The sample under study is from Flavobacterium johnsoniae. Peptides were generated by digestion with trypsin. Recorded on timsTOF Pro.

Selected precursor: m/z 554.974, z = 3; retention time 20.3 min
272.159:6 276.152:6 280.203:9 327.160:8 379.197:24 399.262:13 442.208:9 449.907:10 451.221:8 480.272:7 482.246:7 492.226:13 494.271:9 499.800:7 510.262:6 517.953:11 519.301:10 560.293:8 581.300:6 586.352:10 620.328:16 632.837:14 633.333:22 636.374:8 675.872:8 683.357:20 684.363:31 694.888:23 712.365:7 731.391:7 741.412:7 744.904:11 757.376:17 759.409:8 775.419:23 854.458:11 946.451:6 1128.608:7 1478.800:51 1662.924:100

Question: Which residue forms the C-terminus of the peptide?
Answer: Lysine (K).

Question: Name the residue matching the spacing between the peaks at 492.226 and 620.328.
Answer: A gap of 128.102 fits lysine (K), residue mass 128.095.

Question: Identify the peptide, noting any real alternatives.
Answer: LALTHSALVHKTDEK
P(correct): 0.99

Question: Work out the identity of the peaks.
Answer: 276.152 is y2 | 492.226 is y4 | 620.328 is y5 | 757.376 is y6 | 379.197 is y6²⁺ | 632.837 is y11²⁺ | 683.357 is y12²⁺ | 1478.800 is y13 | 775.419 is y14²⁺ | 399.262 is b4 | 586.352 is b11²⁺ | 731.391 is y13-NH3²⁺ | 280.203 is b3-H2O | 1662.924 is prec | 272.159 is internal SAL

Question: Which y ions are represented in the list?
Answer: y2, y4, y5, y6, y11, y12, y13 and y14.

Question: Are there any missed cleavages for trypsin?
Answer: 1, after K11.

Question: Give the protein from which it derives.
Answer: Large ribosomal subunit protein bL35 (rpmI, A5FP03), residues 42 to 56.